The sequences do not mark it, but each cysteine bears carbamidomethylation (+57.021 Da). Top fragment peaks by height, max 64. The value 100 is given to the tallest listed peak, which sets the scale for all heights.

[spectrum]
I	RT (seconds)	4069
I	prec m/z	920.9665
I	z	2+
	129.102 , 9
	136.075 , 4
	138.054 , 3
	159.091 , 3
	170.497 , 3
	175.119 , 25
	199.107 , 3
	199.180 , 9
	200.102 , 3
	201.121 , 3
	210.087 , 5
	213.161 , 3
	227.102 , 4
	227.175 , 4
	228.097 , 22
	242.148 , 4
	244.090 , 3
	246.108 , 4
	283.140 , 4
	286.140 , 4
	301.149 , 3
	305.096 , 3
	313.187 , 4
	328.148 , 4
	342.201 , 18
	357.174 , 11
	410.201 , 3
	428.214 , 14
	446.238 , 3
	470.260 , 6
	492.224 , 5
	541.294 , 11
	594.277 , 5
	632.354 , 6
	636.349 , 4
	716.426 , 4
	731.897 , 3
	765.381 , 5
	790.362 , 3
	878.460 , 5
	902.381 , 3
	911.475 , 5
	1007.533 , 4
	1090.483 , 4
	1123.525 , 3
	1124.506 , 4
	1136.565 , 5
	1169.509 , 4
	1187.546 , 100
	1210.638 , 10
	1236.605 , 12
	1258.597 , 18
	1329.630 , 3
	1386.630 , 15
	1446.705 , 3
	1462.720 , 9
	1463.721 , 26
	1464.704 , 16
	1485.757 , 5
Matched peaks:
ion	m/z
y1	175.119
y4	446.238
y7	790.362
y10	1090.483
y11	1187.546
y11 2+	594.277
y12	1258.597
y13	1329.630
y14	1386.630
b2	227.175
b3	342.201
a2	199.180
int. GAA	200.102
int. LGA	242.148
int. APGG	283.140
int. DLG	286.140
int. LGAA	313.187
int. DLGA	357.174
imm(W)	159.091
Leading candidate: IIDLGAAPGGWSQEAAER
Confidence: 0.99
Chemical formula: C80H125N23O27; Matched intensity: 49%; Backbone bonds with an ion: 10 of 17; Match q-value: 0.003; From protein: Ribosomal RNA large subunit methyltransferase E (rlmE, A0A1I7NJP2); Residues: 84-101; Neutral mass: 1839.918 Da

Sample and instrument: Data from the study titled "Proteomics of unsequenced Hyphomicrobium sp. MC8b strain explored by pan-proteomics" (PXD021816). The sample material stems from Hyphomicrobium sp. MC8b. Recorded for this sample: strain: MC8b; material: cells; medium: mineral minimal medium; time: exponential phase; genome: PRJEB40967. The proteins were cleaved with trypsin. The peptides were measured on Q Exactive HF.